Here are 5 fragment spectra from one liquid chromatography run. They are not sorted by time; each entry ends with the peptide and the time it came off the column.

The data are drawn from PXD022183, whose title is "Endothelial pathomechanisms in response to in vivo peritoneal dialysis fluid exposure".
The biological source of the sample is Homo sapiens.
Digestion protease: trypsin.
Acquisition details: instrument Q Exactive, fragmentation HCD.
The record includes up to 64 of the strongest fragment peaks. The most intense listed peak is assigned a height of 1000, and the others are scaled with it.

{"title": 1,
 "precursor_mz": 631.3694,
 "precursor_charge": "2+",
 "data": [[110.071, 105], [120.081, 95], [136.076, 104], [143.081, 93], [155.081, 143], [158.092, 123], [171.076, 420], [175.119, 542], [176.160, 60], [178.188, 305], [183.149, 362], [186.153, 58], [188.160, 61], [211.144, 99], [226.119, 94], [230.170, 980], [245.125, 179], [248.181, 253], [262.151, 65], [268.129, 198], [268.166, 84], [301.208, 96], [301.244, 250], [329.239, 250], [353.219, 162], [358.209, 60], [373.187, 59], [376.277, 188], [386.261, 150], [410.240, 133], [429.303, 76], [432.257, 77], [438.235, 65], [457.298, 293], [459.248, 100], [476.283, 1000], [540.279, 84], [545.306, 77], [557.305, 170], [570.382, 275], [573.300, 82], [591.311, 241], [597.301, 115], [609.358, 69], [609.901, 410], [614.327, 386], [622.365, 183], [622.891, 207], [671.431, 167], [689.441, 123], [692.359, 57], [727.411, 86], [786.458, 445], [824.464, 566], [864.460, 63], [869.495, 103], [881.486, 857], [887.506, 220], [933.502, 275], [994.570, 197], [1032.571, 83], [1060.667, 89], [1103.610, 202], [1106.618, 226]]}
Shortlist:
1. (+229.16)-VGALTN(+0.98)TLSR	0.99
Peaks accounted for: 175.12 y1, 262.15 y2, 476.28 y4, 591.31 y5, 692.36 y6, 933.50 y9, 329.24 b1, 386.26 b2, 457.30 b3, 570.38 b4, 671.43 b5, 786.46 b6, 887.51 b7, 158.09 y1-NH3, 245.13 y2-NH3, 358.21 y3-NH3, 573.30 y5-H2O, 869.50 b7-H2O, 301.24 a1, 429.30 a3, 622.37 p-H2O^2, 230.17 intact tag
Recorded at 68.0 min

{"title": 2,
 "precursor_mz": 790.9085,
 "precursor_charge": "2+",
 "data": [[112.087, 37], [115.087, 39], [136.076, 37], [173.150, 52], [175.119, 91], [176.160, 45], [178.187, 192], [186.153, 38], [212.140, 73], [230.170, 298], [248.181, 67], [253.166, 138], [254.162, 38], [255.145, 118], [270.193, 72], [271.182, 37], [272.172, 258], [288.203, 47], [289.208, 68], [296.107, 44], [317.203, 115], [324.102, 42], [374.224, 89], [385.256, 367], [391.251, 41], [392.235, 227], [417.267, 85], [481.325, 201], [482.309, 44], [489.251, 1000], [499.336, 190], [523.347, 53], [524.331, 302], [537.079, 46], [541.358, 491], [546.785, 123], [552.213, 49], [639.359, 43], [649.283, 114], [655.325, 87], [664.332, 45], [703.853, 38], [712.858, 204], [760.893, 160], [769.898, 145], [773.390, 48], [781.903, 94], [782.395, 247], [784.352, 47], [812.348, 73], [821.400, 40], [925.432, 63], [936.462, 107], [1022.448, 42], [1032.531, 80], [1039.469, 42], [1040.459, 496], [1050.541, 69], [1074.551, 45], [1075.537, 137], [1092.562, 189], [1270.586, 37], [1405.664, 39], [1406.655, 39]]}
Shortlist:
1. (+229.16)-SGN(+0.98)C(+57.02)YLDIRPR	0.99
Peaks accounted for: 175.12 y1, 272.17 y2, 541.36 y4, 1092.56 y8, 546.79 y8^2, 317.20 b1, 374.22 b2, 489.25 b3, 649.28 b4, 812.35 b5, 925.43 b6, 1040.46 b7, 655.33 b9^2, 703.85 b10^2, 254.16 y2-H2O, 255.15 y2-NH3, 523.35 y4-H2O, 524.33 y4-NH3, 639.36 y5-NH3, 1074.55 y8-H2O, 1075.54 y8-NH3, 1022.45 b7-H2O, 289.21 a1, 784.35 a5, 781.90 p-H2O^2, 782.40 p-NH3^2, 270.19 int. IR, 296.11 int. C(+57.02)Y-CO, 324.10 int. C(+57.02)Y, 552.21 int. N(+0.98)C(+57.02)YL, 112.09 R-NH3 immonium, 136.08 Y immonium, 230.17 intact tag
Recorded at 57.0 min

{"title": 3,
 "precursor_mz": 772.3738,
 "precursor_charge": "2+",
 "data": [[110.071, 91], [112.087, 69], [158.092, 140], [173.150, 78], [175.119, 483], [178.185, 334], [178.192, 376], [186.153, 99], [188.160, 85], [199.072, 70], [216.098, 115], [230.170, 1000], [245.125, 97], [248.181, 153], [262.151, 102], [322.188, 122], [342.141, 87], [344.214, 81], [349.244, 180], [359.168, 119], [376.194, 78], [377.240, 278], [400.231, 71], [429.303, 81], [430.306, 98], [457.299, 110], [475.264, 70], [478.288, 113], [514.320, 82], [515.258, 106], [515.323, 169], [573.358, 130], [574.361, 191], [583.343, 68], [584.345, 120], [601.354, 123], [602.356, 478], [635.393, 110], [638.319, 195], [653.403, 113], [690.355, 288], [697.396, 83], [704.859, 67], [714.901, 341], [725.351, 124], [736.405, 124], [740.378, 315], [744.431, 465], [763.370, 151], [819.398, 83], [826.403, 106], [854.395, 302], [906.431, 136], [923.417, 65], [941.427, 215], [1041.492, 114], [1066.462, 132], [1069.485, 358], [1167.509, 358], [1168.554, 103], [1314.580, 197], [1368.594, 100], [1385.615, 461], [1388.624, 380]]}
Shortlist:
1. (+229.16)-FTC(+57.02)SESQVNSR	0.99
Peaks accounted for: 175.12 y1, 262.15 y2, 376.19 y3, 475.26 y4, 690.36 y6, 819.40 y7, 906.43 y8, 1066.46 y9, 1167.51 y10, 377.24 b1, 478.29 b2, 638.32 b3, 725.35 b4, 854.40 b5, 941.43 b6, 1069.49 b7, 1168.55 b8, 158.09 y1-NH3, 245.13 y2-NH3, 359.17 y3-NH3, 923.42 b6-H2O, 349.24 a1, 826.40 a5, 1041.49 a7, 763.37 p-H2O^2, 112.09 R-NH3 immonium, 230.17 intact tag
Recorded at 44.1 min

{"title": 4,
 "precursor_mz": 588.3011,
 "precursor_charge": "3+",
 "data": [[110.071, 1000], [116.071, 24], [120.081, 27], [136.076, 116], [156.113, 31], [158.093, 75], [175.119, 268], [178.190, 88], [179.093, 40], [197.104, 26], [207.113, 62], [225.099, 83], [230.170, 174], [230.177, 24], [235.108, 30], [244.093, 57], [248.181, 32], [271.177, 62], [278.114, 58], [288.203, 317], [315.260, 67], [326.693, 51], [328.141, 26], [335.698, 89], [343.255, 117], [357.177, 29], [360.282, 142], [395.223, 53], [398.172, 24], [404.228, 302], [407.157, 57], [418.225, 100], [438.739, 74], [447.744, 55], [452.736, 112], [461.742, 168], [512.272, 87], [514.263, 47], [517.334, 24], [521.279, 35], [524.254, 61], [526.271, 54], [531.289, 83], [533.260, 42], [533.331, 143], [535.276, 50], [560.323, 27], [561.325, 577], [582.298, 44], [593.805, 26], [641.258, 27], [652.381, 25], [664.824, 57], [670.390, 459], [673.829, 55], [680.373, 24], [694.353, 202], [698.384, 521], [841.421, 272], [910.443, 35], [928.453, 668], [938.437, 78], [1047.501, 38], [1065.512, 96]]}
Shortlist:
1. (+229.16)-IW(+31.99)HHSFYNELR	0.90
Peaks accounted for: 175.12 y1, 288.20 y2, 531.29 y4, 694.35 y5, 841.42 y6, 928.45 y7, 1065.51 y8, 533.26 y8^2, 343.26 b1, 561.33 b2, 698.38 b3, 418.23 b4^2, 461.74 b5^2, 535.28 b6^2, 673.83 b8^2, 158.09 y1-NH3, 271.18 y2-NH3, 514.26 y4-NH3, 910.44 y7-H2O, 1047.50 y8-H2O, 524.25 y8-H2O^2, 680.37 b3-H2O, 452.74 b5-H2O^2, 526.27 b6-H2O^2, 664.82 b8-H2O^2, 315.26 a1, 533.33 a2, 670.39 a3, 582.30 p-H2O^3, 197.10 int. HS-CO, 207.11 int. SF-CO, 225.10 int. HS, 235.11 int. SF, 244.09 int. NE, 278.11 int. YN, 357.18 int. NEL, 398.17 int. SFY, 407.16 int. YNE, 110.07 H immonium, 120.08 F immonium, 136.08 Y immonium, 230.17 intact tag
Recorded at 65.0 min

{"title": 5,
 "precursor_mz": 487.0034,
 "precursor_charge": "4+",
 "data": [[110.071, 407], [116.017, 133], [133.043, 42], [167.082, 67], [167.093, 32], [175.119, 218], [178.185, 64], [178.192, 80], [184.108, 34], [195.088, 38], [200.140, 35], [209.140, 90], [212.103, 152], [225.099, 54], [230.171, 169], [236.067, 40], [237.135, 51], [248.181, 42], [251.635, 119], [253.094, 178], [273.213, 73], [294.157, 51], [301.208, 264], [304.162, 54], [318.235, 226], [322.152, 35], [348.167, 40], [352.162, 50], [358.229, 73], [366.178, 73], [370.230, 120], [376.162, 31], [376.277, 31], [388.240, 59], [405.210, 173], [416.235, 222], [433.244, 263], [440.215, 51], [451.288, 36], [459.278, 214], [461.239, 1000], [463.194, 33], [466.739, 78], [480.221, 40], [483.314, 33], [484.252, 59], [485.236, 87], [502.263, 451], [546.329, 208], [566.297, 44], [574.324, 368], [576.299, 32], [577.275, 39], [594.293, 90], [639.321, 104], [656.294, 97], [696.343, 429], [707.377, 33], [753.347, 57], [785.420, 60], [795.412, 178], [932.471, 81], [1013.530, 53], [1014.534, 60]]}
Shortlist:
1. (+229.16)-AC(+57.02)LPNLDHVGHPTER	0.99
Peaks accounted for: 175.12 y1, 304.16 y2, 405.21 y3, 502.26 y4, 251.64 y4^2, 639.32 y5, 696.34 y6, 795.41 y7, 932.47 y8, 466.74 y8^2, 301.21 b1, 461.24 b2, 574.32 b3, 785.42 b5, 1013.53 b7, 484.25 y4-H2O, 485.24 y4-NH3, 273.21 a1, 433.24 a2, 546.33 a3, 167.09 int. GH-CO, 184.11 int. PN-CO, 195.09 int. GH, 209.14 int. HV-CO, 212.10 int. PN, 225.10 int. DH-CO, 237.14 int. HV, 253.09 int. DH, 294.16 int. HVG, 352.16 int. DHV, 366.18 int. LDH, 440.22 int. PNLD, 480.22 int. NLDH, 577.28 int. PNLDH, 110.07 H immonium, 133.04 C(cam) immonium, 230.17 intact tag, 1014.53 b7 iso1
Recorded at 56.4 min